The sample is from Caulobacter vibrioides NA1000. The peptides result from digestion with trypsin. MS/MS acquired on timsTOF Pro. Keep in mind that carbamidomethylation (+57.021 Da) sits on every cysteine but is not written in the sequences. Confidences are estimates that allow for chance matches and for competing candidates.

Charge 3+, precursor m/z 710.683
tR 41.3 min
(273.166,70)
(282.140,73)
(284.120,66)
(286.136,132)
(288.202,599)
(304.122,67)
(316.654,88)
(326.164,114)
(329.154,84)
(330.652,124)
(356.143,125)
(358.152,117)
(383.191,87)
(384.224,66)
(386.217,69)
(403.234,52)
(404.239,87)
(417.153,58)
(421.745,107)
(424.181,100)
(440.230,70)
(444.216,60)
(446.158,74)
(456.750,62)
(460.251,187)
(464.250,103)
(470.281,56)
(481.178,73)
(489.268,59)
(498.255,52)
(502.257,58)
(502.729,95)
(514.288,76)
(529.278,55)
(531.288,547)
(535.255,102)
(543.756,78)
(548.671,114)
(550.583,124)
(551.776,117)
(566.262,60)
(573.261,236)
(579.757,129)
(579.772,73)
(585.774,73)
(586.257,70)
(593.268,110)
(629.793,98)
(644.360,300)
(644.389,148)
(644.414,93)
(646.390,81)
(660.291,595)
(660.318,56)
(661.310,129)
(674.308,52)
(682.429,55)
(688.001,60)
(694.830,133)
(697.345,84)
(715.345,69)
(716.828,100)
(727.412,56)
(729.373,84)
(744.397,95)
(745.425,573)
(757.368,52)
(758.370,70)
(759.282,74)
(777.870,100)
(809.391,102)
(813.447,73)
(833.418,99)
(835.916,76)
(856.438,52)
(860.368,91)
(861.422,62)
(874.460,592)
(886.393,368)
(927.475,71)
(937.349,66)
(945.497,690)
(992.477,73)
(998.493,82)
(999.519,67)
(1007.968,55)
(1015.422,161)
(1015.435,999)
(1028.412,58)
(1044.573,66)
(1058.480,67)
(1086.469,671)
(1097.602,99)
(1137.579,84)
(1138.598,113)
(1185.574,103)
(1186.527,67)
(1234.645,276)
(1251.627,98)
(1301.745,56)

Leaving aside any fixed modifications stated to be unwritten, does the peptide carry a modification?
None to report.

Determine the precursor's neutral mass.
Neutral mass = 3 × (m/z − 1.00728) = 2129.027 Da.

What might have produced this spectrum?
RAESESPEEAVAETLAGDLR (confident, 99%)

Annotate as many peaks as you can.
y2 288.20
y3 403.23
y4 460.25
y5 531.29
y6 644.36
y7 745.43
y8 874.46
y9 945.50
y10 1044.57
b4 444.22
b5 573.26
b6 660.29
b6 2+ 330.65
b8 886.39
b9 1015.44
b10 1086.47
b11 2+ 593.27
y7-H2O 727.41
y8-H2O 856.44
y9-H2O 927.48
y9-H2O 2+ 464.25
y11-H2O 1097.60
a10 1058.48
internal PEE 356.14

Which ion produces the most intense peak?
The peak at m/z 1015.435 belongs to b9, i.e. the first 9 residues (RAESESPEE), charge 1+.

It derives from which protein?
Tetratricopeptide repeat family protein (CCNA_00141, A0A0H3C4K3), residues 57 to 76.

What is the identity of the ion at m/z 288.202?
Identity of m/z 288.202: y2 - the last 2 residues (LR), charge 1+.

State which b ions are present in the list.
b4, b5, b6, b8, b9, b10 and b11.